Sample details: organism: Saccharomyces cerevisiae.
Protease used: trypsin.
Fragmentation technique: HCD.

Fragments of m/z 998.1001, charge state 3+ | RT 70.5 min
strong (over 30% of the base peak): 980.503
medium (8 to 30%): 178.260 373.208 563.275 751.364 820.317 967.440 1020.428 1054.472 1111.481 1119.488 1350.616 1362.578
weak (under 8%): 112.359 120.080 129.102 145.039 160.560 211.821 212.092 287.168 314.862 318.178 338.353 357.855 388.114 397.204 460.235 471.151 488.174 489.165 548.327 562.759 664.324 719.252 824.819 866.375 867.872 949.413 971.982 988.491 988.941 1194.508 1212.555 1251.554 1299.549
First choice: LGFDM(+15.99)SANHYVVNDNSTGSTDSTGSTGNK [90%]
Modifications: oxidation on M5
Molecular formula: C121H186N36O51S
Explained intensity: 34%
Measured neutral mass: 2991.278 Da
Order taken from the database: L1-F3, D4-V11, N13-N15, G24-K29
Assignments:
563.275,y6+
664.324,y7+
751.364,y8+
866.375,y9+
967.440,y10+
1054.472,y11+
1111.481,y12+
1212.555,y13+
1299.549,y14+
318.178,b3+
1251.554,b11+
1350.616,b12+
129.102,y1-H2O+
949.413,y10-H2O+
1194.508,y13-H2O+
1119.488,y22-NH3++
120.080,imm F